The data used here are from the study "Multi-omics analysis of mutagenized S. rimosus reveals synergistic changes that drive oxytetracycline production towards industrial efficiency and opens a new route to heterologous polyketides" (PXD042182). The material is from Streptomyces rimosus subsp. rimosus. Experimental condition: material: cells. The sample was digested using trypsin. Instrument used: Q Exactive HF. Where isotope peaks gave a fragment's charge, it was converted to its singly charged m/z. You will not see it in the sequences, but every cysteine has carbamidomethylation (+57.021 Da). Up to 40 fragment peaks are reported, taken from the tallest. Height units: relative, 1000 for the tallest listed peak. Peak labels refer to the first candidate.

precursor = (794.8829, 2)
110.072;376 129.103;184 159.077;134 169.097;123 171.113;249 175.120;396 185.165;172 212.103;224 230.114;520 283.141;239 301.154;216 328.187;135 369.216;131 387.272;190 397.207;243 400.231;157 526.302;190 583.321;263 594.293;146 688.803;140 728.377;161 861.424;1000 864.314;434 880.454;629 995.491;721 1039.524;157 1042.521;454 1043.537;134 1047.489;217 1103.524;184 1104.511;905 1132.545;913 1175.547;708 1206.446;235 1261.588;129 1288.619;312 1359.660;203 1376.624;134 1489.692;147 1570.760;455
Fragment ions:
110.072,Imm-H
175.120,y1
185.165,a2
328.187,b3
387.272,y3
594.293,b5
688.803,y12^2
880.454,y8
995.491,y9
1132.545,y10
1261.588,y11
1376.624,y12
1489.692,y13
Peptide call: VLDEHDGGYTDVIR [very high]
Calculated mass: 1587.7529 Da
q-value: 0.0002
Source protein: Exodeoxyribonuclease (exoA, A0ABY3Z4Q2)